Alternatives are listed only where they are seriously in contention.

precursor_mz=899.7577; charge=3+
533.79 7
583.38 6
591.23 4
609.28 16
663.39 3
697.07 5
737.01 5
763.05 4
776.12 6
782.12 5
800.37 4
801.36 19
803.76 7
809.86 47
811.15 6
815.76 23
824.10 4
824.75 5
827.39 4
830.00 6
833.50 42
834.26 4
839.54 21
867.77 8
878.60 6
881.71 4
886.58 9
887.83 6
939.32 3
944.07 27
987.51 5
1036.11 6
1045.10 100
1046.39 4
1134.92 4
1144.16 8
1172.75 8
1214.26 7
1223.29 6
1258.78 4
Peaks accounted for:
m/z 533.79: b7^2+
m/z 583.38: b8^2+
m/z 591.23: y6-18
m/z 609.28: y6
m/z 663.39: b9^2+
m/z 737.01: b10^2+
m/z 801.36: b11^2+
m/z 809.86: b20-18^3+
m/z 815.76: b20^3+
m/z 830.00: b12^2+
m/z 839.54: b21^3+
m/z 886.58: b13^2+
m/z 944.07: b14^2+
m/z 987.51: b15^2+
m/z 1045.10: b16^2+
m/z 1144.16: b18^2+
m/z 1172.75: b19^2+
m/z 1223.29: b20^2+
m/z 1258.78: b21^2+
Top hit: (tmt)-LRETEAHVC(cam)FEGLDSDPTGTAY, 0.99
Mods: a TMT 6/10/11-plex tag on the N-terminus and carbamidomethylation on C9 | Elemental formula: C113[13C]4H178N29[15N]O41S | Share of listed intensity explained: 69% | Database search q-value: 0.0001 | From protein: Sulfite oxidase, mitochondrial (Suox, Q07116) | Residues: 310-331 | Precursor neutral mass: 2696.251 Da

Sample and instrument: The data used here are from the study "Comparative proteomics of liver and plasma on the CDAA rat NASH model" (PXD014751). The biological material was derived from Rattus norvegicus. Conditions of this sample: strain: Han Wistar (RjHan:WI); time: 12 weeks on diet; diet: CDAA and CSAA animals mixed in one TMT plex. Proteins were digested with trypsin. MS2 spectra: CID, acquired on Orbitrap Fusion Lumos. Low-resolution MS/MS; allow 0.5 m/z on fragment masses.